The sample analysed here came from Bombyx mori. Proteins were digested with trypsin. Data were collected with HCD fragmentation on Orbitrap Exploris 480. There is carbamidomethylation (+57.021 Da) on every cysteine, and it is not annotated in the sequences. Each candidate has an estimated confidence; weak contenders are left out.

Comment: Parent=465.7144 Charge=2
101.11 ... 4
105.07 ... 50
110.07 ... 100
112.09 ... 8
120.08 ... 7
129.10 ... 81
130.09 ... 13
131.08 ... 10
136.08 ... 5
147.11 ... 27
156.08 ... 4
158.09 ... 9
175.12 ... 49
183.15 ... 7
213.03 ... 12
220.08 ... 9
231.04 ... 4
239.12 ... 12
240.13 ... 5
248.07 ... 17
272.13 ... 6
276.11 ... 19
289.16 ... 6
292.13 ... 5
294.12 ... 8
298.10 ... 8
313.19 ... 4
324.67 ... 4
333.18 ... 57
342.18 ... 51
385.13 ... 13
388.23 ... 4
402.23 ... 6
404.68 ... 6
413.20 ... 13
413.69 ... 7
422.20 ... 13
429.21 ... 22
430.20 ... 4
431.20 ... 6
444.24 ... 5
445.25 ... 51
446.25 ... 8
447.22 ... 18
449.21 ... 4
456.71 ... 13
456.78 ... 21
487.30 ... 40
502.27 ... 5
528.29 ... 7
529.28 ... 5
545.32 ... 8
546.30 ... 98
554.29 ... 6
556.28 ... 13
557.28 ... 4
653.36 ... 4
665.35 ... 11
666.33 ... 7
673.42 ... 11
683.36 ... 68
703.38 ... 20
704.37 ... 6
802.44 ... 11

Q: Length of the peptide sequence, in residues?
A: It contains 8 residues.

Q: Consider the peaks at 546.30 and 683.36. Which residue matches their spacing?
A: The difference is 137.06, which corresponds to histidine (H), residue mass 137.06.

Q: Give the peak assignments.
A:
| m/z | ion |
|---|---|
| 175.12 | y1 |
| 289.16 | y2 |
| 388.23 | y3 |
| 445.25 | y4 |
| 546.30 | y5 |
| 683.36 | y6 |
| 342.18 | y6++ |
| 422.20 | y7++ |
| 248.07 | b2 |
| 385.13 | b3 |
| 158.09 | y1-NH3 |
| 272.13 | y2-NH3 |
| 528.29 | y5-H2O |
| 529.28 | y5-NH3 |
| 665.35 | y6-H2O |
| 666.33 | y6-NH3 |
| 333.18 | y6-H2O++ |
| 220.08 | a2 |
| 456.71 | parent-H2O++ |
| 239.12 | internal-HT |
| 298.10 | internal-CH |
| 110.07 | immonium H |
| 112.09 | immonium R-NH3 |

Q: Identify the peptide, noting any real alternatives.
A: SCHTGVNR
Confidence: 0.99

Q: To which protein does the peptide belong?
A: Transferrin (692564, O97158), residues 131 to 138.

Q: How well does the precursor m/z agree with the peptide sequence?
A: Calculated m/z: 465.7142; error: +0.5 ppm.